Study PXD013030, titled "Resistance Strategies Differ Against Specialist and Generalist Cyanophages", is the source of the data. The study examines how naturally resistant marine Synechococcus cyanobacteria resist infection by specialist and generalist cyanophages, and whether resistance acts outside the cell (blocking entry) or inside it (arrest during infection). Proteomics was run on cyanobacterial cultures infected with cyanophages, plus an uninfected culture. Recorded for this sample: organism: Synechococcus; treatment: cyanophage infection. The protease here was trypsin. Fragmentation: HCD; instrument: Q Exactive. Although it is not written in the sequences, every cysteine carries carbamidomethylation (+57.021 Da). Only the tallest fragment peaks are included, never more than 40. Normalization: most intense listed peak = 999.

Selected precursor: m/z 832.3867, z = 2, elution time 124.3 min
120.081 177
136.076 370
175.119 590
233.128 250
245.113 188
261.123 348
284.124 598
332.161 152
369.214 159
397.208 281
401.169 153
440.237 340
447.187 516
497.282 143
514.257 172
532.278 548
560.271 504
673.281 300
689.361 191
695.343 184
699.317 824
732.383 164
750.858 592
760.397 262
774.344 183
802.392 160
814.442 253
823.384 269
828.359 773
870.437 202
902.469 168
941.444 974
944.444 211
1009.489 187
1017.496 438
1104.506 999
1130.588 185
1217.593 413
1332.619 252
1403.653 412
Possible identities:
- YPADLYLEGSDQHR (prob. 99%)
Modified residues: none | Molecular formula: C73H106N20O25 | Error: -3.0 ppm | Share of listed intensity explained: 71% | Bond coverage: 10 of 13 | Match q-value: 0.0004 | Residues whose order the peaks leave open: G9-D11, Q12-H13
Identified fragments: immonium Y = 136.08, y1 = 175.12, a2 = 233.13, b2 = 261.12, PAD internal = 284.12, b3 = 332.16, PADL internal = 397.21, y3 = 440.24, b4 = 447.19, a5 = 532.28, b5 = 560.27, y6 = 699.32, y13++ = 750.86, precursor-H2O++ = 823.38, y7 = 828.36, y8 = 941.44, y9 = 1104.51, y10 = 1217.59, y11 = 1332.62, y12 = 1403.65